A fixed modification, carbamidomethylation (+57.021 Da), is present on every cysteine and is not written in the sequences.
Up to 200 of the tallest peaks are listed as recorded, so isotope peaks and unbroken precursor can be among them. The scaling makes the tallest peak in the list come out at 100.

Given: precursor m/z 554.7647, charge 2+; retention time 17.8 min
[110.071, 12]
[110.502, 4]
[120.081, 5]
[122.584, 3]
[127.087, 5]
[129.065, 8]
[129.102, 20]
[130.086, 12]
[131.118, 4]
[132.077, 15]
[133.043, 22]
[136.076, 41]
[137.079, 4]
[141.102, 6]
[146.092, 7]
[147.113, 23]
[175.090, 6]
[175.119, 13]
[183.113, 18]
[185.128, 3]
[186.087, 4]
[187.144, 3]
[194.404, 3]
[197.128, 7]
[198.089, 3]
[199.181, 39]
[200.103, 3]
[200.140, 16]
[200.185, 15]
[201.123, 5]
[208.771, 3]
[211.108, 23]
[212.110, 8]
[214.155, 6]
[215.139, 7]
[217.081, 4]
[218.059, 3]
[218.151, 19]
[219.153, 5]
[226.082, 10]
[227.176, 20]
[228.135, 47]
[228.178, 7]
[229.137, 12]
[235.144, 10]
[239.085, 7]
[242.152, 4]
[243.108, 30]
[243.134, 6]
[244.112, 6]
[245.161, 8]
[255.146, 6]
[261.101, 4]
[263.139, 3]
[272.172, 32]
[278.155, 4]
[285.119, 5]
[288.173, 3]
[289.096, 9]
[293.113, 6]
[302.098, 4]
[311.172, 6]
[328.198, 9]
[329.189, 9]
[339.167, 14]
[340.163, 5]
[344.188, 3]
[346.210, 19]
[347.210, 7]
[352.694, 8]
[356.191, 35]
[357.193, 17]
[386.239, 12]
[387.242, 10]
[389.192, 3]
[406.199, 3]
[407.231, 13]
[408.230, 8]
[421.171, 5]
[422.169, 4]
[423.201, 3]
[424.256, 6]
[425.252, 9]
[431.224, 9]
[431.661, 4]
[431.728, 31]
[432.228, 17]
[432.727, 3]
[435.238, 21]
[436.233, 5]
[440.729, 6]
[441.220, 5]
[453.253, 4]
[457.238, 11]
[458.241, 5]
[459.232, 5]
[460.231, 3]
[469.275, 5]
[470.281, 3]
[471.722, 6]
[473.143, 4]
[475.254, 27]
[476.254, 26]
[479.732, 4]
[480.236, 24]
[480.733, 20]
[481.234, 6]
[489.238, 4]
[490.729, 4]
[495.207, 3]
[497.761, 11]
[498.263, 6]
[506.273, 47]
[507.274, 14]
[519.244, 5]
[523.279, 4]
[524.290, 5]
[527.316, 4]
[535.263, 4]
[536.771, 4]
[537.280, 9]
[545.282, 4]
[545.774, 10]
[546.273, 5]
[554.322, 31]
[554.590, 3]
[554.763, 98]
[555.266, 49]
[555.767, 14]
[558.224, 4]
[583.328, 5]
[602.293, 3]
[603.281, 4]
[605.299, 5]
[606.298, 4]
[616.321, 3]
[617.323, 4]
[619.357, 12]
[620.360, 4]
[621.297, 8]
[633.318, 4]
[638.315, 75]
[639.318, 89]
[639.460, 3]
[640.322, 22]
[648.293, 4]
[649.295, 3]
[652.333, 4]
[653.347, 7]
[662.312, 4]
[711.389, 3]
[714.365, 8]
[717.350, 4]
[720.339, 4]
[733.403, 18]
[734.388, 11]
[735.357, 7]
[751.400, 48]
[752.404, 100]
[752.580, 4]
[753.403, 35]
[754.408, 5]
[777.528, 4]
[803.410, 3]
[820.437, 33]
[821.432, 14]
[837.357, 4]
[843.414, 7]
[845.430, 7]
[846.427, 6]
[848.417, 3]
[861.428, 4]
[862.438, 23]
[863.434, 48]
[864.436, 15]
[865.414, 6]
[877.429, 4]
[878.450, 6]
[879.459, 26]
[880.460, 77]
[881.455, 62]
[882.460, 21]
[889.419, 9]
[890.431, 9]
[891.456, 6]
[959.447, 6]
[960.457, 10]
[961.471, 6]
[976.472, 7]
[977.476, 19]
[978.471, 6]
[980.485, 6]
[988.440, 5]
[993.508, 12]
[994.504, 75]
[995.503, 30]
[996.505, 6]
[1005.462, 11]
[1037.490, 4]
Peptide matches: {"AGCSNIAYPR": 0.90}
Precursor error: +1.5 ppm
Matched intensity: 19%
Bond coverage: 9 of 9
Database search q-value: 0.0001
From protein: Sodium/myo-inositol cotransporter (Slc5a3, Q9JKZ2)
Measured neutral mass: 1107.515 Da
Ion assignments: b2 (129.065), immonium C(cam) (133.043), immonium Y (136.076), immonium Y iso1 (137.079), y1 (175.119), y2-NH3 (255.146), a3 (261.101), y2 (272.172), b3 (289.096), y3 (435.238), b5-NH3 (473.143), y4-NH3 (489.238), y8 2+ (490.729), y4 (506.273), y4 iso1 (507.274), y9 2+ (519.244), p 2+ (554.763), p 2+ iso1 (555.266), p 2+ iso2 (555.767), y5 (619.357), y5 iso1 (620.360), y6 (733.403), y7-NH3 (803.410), y7 (820.437), b8 (837.357), y9 (1037.490)
Looks chimeric with: INQLYEQAK/2 at m/z 553.80, with y1 (147.113), y2 (218.151), b2 (228.135), y3 (346.210), b3 (356.191), b4 (469.275), y4 (475.254), y5 (638.315), y6 (751.400), y7 (879.459), y8 (993.508)

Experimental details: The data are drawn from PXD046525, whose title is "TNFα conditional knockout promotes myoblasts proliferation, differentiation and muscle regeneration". Sampled organism(s): Mus musculus. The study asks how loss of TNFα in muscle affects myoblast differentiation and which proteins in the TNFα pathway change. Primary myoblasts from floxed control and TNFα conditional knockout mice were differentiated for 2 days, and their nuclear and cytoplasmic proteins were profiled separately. Experimental condition: material: primary myoblasts; genotype: floxed control (Tnf flox); time: 2 days differentiation; extract: cytoplasmic protein fraction. The protease here was trypsin. The instrument in this experiment was Orbitrap Exploris 480; ions were fragmented by HCD.